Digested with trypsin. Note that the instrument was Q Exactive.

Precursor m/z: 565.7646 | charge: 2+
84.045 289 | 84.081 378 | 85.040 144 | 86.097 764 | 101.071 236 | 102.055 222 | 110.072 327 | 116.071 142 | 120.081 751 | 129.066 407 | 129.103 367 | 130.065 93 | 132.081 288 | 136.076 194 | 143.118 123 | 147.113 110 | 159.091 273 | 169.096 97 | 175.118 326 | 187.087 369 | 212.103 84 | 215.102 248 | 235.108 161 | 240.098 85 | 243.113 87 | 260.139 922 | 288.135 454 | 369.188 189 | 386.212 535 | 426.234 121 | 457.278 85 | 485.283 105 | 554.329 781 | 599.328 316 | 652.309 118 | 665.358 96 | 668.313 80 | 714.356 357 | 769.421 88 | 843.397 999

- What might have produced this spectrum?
  TWEDNVPNR - 99%

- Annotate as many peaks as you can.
  84.045 (immonium E-H2O), 102.055 (immonium E), 159.091 (immonium W), 175.118 (y1+), 260.139 (a2+), 288.135 (b2+), 369.188 (y3-NH3+), 386.212 (y3+), 485.283 (y4+), 599.328 (y5+), 714.356 (y6+), 843.397 (y7+)

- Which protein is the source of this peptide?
  LOW QUALITY PROTEIN: obscurin-like (LOC103507575, A0A3Q0IPJ2), residues 5156 to 5164.

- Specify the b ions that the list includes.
  b2.

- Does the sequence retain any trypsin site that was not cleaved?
  No, none.